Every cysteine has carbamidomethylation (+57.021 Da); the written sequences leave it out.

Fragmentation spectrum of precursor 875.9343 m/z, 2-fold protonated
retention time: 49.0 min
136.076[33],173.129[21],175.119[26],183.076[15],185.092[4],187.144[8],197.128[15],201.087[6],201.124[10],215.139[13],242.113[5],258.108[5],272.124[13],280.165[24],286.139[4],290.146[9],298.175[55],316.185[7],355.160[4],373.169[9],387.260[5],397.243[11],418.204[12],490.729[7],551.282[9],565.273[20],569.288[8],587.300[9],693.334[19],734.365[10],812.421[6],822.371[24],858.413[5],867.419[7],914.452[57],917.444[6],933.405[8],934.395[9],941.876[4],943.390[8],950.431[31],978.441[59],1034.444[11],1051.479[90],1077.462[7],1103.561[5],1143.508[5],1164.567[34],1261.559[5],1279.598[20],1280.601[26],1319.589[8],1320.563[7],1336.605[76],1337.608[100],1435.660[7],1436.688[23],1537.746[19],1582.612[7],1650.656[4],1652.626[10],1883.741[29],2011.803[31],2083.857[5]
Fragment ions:
m/z 175.119: y(1)
m/z 290.146: y(2)
m/z 418.204: y(3)
m/z 565.273: y(4)
m/z 693.334: y(5)
m/z 822.371: y(6)
m/z 950.431: y(7)
m/z 1051.479: y(8)
m/z 1164.567: y(9)
m/z 1279.598: y(10)
m/z 1336.605: y(11)
m/z 1435.660: y(12)
m/z 215.139: b(2)
m/z 316.185: b(3)
m/z 587.300: b(6)
m/z 933.405: y(7)-NH3
m/z 1034.444: y(8)-NH3
m/z 1261.559: y(10)-H2O
m/z 1319.589: y(11)-NH3
m/z 197.128: b(2)-H2O
m/z 298.175: b(3)-H2O
m/z 397.243: b(4)-H2O
m/z 569.288: b(6)-H2O
m/z 187.144: a(2)
m/z 867.419: p-NH3(2+)
m/z 173.129: TV-CO internal
m/z 201.124: TV internal
m/z 258.108: QE internal
m/z 272.124: VGD internal
m/z 286.139: GDI internal
m/z 373.169: TVGD internal
m/z 1280.601: y(10)+i
m/z 1337.608: y(11)+i
Peptide call: LTTVGDITQEQFQDR
Chance of being right: 99%
Modifications: none
Elemental formula: C74H119N21O28
Matched intensity: 63%
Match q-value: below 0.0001
Species: Sordaria macrospora
Observed mass: 1749.854 Da
Stretches of unproven order: L1-T2

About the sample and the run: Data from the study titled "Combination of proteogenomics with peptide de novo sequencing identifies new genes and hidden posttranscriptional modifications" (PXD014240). The sample analysed here came from Sordaria macrospora. The sample: strain: R19027 (wild type); genotype: wild type; genome: PRJNA391581; material: mycelium; time: 7 days; medium: BMM liquid medium; method: trypsin digestion, pH 8. Digestion of the proteins employed trypsin.